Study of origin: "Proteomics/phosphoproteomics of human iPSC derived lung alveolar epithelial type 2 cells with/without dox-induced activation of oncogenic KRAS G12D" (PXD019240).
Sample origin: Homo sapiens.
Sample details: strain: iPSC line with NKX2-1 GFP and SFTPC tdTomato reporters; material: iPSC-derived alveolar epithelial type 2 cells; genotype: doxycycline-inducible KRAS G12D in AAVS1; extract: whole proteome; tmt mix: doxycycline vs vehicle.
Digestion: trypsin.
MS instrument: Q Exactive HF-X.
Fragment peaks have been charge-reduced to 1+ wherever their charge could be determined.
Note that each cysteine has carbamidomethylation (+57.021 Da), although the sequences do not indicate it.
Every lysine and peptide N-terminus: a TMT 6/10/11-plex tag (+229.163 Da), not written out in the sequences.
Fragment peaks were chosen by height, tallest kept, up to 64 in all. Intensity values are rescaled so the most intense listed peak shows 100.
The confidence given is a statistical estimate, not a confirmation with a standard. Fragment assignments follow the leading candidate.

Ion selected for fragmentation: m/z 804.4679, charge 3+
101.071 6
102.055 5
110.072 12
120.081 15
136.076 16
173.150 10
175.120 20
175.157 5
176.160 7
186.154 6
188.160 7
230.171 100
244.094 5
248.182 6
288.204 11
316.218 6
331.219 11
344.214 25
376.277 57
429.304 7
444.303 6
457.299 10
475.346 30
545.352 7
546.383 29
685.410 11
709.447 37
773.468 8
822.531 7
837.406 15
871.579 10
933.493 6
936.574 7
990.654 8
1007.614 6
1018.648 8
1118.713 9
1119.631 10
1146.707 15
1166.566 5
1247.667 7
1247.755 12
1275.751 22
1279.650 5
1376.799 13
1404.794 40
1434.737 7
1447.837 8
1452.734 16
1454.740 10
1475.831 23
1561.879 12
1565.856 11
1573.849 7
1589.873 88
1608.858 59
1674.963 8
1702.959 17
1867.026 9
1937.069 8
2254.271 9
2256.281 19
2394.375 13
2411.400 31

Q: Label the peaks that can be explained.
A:
m/z 376.277: y1
m/z 475.346: y2
m/z 546.383: y3
m/z 709.447: y4
m/z 822.531: y5
m/z 936.574: y6
m/z 1007.614: y7
m/z 344.214: b1
m/z 457.299: b2
m/z 871.579: b4
m/z 1018.648: b5
m/z 1146.707: b6
m/z 1275.751: b7
m/z 1404.794: b8
m/z 1475.831: b9
m/z 1589.873: b10
m/z 1702.959: b11
m/z 1937.069: b13
m/z 1119.631: y8-NH3
m/z 316.218: a1
m/z 429.304: a2
m/z 990.654: a5
m/z 1118.713: a6
m/z 1247.755: a7
m/z 1376.799: a8
m/z 1447.837: a9
m/z 1561.879: a10
m/z 1674.963: a11
m/z 2411.400: prec
m/z 101.071: imm(Q)
m/z 102.055: imm(E)
m/z 120.081: imm(F)
m/z 136.076: imm(Y)
m/z 230.171: intact tag

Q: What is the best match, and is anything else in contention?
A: NIGKFQEEANIYAVK (high, 99%)

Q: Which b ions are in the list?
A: b1, b2, b4, b5, b6, b7, b8, b9, b10, b11 and b13.